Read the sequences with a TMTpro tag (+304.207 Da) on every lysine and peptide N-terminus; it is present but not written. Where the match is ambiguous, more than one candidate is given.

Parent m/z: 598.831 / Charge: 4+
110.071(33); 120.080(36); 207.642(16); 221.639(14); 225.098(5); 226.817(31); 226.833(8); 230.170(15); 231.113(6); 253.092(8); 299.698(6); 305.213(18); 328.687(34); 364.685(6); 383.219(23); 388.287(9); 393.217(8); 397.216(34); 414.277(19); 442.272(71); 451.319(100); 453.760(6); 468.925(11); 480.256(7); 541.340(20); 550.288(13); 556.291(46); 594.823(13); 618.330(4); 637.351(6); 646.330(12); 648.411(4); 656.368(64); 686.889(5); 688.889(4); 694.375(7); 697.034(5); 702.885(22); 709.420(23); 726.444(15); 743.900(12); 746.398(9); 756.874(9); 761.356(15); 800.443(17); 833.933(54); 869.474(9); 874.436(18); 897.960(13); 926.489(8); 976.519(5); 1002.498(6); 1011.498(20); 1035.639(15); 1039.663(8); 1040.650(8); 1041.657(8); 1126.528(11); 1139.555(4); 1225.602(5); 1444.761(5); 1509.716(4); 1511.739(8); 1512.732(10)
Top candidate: HVDHLDRLNFDQFK (prob. 99%)
Monoisotopic mass: 2391.2945 Da | Matched intensity: 66% | Cleavages seen: 10 of 13 | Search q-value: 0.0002 | Precursor neutral mass: 2391.295 Da
Marked peaks: {"451.319": "y1+", "299.698": "y2++", "726.444": "y3+", "743.900": "y9++", "800.443": "y10++", "926.489": "y12++", "442.272": "b1+", "221.639": "b1++", "541.340": "b2+", "656.368": "b3+", "328.687": "b3++", "397.216": "b4++", "453.760": "b5++", "393.217": "b7+++", "702.885": "b9++", "468.925": "b9+++", "833.933": "b11++", "556.291": "b11+++", "897.960": "b12++", "709.420": "y3-NH3+", "637.351": "b8-NH3++", "694.375": "b9-NH3++", "414.277": "a1+", "225.098": "int(DH-CO)", "253.092": "int(DH)", "110.071": "Imm-H", "120.080": "Imm-F", "305.213": "intact tag"}

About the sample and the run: Peptides were produced with trypsin as the protease. Source instrument: Orbitrap Fusion Lumos.